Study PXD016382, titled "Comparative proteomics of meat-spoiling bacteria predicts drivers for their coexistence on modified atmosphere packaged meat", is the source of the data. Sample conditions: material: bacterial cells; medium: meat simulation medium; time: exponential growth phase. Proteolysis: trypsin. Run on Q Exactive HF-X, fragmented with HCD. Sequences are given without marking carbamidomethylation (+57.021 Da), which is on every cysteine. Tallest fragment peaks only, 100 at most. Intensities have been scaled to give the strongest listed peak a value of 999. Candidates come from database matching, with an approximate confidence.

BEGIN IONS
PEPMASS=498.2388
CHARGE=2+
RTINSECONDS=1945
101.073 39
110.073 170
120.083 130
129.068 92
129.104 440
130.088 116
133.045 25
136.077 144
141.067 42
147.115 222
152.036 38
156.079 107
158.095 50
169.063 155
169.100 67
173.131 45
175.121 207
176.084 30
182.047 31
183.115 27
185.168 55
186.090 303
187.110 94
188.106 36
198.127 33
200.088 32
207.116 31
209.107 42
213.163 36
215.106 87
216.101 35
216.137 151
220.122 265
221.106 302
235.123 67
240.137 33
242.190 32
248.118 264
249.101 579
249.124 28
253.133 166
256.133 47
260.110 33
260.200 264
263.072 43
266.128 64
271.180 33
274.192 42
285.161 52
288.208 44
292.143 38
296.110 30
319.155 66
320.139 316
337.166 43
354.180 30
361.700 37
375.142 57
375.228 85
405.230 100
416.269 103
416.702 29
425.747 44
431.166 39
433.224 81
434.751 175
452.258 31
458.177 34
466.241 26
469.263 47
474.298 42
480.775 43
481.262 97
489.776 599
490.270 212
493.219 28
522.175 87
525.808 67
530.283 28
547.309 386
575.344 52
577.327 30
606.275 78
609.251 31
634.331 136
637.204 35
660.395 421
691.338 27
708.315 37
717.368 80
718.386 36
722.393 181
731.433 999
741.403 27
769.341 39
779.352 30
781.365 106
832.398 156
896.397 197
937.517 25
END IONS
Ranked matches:
1. VDM[+15.9949]CVDLK: very likely, 90%
Modifications: oxidation on M3; Calculated monoisotopic mass: 994.4464 Da; Share of listed intensity explained: 20%; Cleavages seen: 7 of 7; Neutral mass: 994.463 Da; Order not fixed by the main ion series: none
Peak assignments:
ion	m/z
y1-H2O	129.104
y1-NH3	130.088
Imm-C(cam)	133.045
y1	147.115
a2	187.110
b2	215.106
y2-H2O	242.190
y2	260.200
y3	375.228
b4-CH4SO	458.177
y4	474.298
b4	522.175
y5	634.331
y6-CH4SO	717.368
y6	781.365
y7-CH4SO	832.398
y7	896.397